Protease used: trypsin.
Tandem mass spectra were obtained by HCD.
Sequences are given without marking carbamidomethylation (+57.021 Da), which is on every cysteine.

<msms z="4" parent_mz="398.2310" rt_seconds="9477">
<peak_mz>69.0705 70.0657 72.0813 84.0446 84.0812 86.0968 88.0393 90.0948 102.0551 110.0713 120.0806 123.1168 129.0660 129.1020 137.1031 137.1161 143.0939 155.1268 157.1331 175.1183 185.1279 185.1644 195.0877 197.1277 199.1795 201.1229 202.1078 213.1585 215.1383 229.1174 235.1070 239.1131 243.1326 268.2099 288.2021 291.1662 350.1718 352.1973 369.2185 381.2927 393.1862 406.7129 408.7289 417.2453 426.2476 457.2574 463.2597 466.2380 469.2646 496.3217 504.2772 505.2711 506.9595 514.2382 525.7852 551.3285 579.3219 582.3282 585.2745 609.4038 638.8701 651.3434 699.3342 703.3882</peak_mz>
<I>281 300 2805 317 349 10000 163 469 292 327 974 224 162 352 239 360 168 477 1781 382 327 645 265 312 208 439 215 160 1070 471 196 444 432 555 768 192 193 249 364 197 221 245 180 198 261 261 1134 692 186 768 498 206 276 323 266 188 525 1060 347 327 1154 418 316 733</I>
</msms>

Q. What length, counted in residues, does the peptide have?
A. A total of 13 residues.

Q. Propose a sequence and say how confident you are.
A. ALEILRKDFSELR, 0.99

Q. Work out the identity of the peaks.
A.
| m/z | ion |
|---|---|
| 84.0446 | Imm-E-H2O |
| 84.0812 | Imm-K-NH3 |
| 86.0968 | Imm-L/I |
| 88.0393 | Imm-D |
| 102.0551 | Imm-E |
| 120.0806 | Imm-F |
| 157.1331 | a2 |
| 175.1183 | y1 |
| 185.1279 | b2 |
| 215.1383 | int(LE-CO) |
| 235.1070 | int(FS) |
| 243.1326 | int(LE) |
| 288.2021 | y2 |
| 352.1973 | y11 4+ |
| 417.2453 | y3 |
| 426.2476 | y10 3+ |
| 469.2646 | y11 3+ |
| 504.2772 | y4 |
| 506.9595 | y12 3+ |
| 525.7852 | y8 2+ |
| 582.3282 | y9 2+ |
| 638.8701 | y10 2+ |
| 651.3434 | y5 |
| 703.3882 | y11 2+ |